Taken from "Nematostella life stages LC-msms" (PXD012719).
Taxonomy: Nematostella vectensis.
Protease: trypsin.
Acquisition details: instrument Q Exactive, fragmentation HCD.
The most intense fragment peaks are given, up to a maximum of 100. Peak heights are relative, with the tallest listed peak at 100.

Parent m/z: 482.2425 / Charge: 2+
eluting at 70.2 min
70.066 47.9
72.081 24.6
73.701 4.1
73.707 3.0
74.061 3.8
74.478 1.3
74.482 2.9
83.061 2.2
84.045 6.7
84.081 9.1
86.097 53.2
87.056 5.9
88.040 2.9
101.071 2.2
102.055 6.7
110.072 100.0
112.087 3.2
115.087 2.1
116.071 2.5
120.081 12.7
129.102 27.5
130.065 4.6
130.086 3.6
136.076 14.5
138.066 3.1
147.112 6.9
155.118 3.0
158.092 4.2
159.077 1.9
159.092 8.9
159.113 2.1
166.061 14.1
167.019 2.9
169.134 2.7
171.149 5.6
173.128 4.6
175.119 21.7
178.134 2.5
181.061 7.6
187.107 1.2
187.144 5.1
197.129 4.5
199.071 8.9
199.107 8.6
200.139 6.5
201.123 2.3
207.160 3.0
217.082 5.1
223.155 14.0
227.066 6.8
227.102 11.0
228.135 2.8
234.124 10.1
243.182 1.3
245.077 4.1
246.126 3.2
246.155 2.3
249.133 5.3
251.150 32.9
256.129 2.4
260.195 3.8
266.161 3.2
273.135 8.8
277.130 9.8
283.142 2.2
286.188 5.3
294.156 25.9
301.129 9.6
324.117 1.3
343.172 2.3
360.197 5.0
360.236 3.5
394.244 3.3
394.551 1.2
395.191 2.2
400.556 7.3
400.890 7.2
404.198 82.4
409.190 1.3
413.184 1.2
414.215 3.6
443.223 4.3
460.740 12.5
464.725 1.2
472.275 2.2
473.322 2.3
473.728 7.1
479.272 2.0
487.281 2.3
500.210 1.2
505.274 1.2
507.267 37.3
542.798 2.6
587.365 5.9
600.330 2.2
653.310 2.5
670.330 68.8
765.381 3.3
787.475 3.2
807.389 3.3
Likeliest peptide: (carb)-LHYFNAR, 0.85
Modifications: carbamylation on the N-terminus; Monoisotopic mass: 962.4722 Da; Share of listed intensity explained: 54%; Backbone bonds with an ion: 6 of 6; Protein match: Glutathione transferase (NEMVEDRAFT_v1g113255, A7SCI4); Position in protein: 6-12; Species: Nematostella vectensis
Peak assignments: 86.097 [immonium L/I] | 87.056 [immonium N] | 110.072 [immonium H] | 112.087 [immonium R-NH3] | 120.081 [immonium F] | 129.102 [a1] | 136.076 [immonium Y] | 158.092 [y1-NH3] | 175.119 [y1] | 246.155 [y2] | 266.161 [a2] | 273.135 [internal HY-CO] | 294.156 [b2] | 301.129 [internal HY] | 343.172 [y3-NH3] | 360.197 [y3] | 395.191 [b6++] | 404.198 [y6++] | 473.728 [parent-NH3++] | 507.267 [y4] | 670.330 [y5] | 807.389 [y6]